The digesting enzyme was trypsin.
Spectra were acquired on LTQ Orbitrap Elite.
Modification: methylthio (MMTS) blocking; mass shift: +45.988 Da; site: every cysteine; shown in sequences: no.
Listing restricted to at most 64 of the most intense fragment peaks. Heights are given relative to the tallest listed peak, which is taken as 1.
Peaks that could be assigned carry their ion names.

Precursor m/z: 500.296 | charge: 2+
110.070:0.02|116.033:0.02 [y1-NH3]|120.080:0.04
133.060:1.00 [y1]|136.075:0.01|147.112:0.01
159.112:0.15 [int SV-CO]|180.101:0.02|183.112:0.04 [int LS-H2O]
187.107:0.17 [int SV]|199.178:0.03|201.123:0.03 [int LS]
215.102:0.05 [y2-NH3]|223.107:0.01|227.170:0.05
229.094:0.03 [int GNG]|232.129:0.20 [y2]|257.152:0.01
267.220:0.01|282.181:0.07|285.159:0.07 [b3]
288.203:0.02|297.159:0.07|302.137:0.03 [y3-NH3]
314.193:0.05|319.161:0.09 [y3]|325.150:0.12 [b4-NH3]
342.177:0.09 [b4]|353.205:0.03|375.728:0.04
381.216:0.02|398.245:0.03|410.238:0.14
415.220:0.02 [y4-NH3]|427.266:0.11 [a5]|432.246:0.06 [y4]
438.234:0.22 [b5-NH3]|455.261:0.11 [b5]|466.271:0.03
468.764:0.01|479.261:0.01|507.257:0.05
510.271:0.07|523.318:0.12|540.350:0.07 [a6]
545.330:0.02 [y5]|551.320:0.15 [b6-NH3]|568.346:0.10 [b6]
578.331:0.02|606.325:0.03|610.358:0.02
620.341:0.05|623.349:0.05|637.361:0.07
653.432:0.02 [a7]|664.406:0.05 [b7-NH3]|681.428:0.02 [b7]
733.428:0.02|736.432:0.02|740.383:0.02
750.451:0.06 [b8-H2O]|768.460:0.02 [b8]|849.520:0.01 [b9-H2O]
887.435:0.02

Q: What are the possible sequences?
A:
1. LGNGLLLSVN (confidence 99%)

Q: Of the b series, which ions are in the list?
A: b3, b4, b5, b6, b7 and b8.

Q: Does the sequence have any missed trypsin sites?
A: Missed sites: 0.

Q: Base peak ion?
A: m/z 133.060 corresponds to y1, i.e. the last residue (N), charge 1+.